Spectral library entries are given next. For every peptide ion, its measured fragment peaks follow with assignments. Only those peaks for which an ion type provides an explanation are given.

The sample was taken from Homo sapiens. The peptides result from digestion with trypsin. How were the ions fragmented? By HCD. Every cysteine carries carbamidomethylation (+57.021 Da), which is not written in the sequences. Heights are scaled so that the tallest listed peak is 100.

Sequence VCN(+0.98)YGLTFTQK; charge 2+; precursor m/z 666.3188
1072.53 ... 100 "y9"
794.44 ... 81 "y7"
129.10 ... 74 "y1-H2O"
260.11 ... 64 "b2"
957.50 ... 60 "y8"
624.33 ... 56 "y5"
136.08 ... 50 "Y immonium"
375.13 ... 45 "b3"
147.11 ... 42 "y1"
376.22 ... 36 "y3"
232.11 ... 33 "a2"
130.09 ... 29 "y1-NH3"
523.29 ... 23 "y4"
101.07 ... 22 "Q immonium"
1232.56 ... 22 "y10"
506.25 ... 21 "y4-NH3"
133.04 ... 21 "C(cam) immonium"
120.08 ... 20 "F immonium"
258.14 ... 19 "y2-NH3"
275.17 ... 17 "y2"
737.42 ... 16 "y6"
257.16 ... 14 "y2-H2O"
439.13 ... 14 "int(CN(+0.98)Y)"
1054.52 ... 11 "y9-H2O"
ID confidence: 99%

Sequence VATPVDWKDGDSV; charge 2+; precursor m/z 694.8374
171.11 ... 100 "b2"
921.39 ... 93 "y8"
559.26 ... 70 "y10 2+"
1117.51 ... 54 "y10"
806.36 ... 49 "y7"
1020.46 ... 34 "y9"
312.15 ... 32 "int(PVD)"
620.29 ... 27 "y6"
143.12 ... 27 "a2"
600.78 ... 27 "y11-H2O 2+"
272.16 ... 25 "b3"
187.11 ... 23 "y2-H2O"
636.30 ... 22 "b12 2+"
118.09 ... 21 "y1"
ID confidence: 99%

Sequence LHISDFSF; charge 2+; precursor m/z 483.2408
120.08 ... 100 "F immonium"
166.09 ... 63 "y1"
251.15 ... 25 "b2"
713.36 ... 13 "b6"
253.12 ... 12 "y2"
364.23 ... 12 "b3"
566.29 ... 10 "b5"
110.07 ... 9 "H immonium"
201.12 ... 5 "int(IS)"
685.37 ... 5 "a6"
782.38 ... 5 "b7-H2O"
223.15 ... 5 "a2"
235.11 ... 4 "y2-H2O"
ID confidence: 99%